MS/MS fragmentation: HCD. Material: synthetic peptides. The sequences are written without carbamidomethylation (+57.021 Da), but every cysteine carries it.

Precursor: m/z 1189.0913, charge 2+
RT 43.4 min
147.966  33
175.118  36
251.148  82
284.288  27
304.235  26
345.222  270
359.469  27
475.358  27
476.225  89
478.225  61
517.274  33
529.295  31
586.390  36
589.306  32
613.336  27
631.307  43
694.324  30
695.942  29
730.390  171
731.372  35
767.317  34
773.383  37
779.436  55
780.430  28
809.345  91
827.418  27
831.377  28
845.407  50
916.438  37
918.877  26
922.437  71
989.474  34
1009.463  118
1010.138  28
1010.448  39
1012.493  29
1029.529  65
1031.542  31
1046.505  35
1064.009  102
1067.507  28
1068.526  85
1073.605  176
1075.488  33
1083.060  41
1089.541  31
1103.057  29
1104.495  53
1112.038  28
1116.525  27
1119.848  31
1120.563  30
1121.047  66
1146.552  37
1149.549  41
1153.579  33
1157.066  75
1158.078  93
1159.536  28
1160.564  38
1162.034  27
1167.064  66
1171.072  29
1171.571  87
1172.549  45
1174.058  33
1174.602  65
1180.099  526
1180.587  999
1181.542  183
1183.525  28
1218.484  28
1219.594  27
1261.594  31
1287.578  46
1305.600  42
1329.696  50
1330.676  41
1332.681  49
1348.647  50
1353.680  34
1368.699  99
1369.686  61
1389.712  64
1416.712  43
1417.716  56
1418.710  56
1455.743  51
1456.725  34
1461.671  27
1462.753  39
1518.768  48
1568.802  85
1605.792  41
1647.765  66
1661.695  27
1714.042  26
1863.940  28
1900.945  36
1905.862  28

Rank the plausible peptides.
HLGSQGGGDLSPLELADVNGDGLR [almost certain]

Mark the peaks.
175.118 y_1; 345.222 y_3; 517.274 y_5; 631.307 y_6; 730.390 y_7; 845.407 y_8; 916.438 y_9; 1029.529 y_10; 1368.699 y_13; 1455.743 y_14; 1568.802 y_15; 1064.009 y_22++; 1120.563 y_23++; 251.148 b_2; 694.324 b_8; 809.345 b_9; 922.437 b_10; 1009.463 b_11; 1219.594 b_13; 1348.647 b_14; 731.372 b_15++; 1647.765 b_17; 1012.493 y_10-NH3; 1112.038 y_23-NH3++; 1180.099 parent-H2O++; 1180.587 parent-NH3++

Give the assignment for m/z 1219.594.
m/z: 1219.594 | Ion: b_13 | Description: the first 13 residues (HLGSQGGGDLSPL), charge 1+

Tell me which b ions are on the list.
b2, b8, b9, b10, b11, b13, b14, b15 and b17.

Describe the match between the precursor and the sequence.
Compared with the calculated m/z (1189.0908), the error amounts to +0.5 ppm.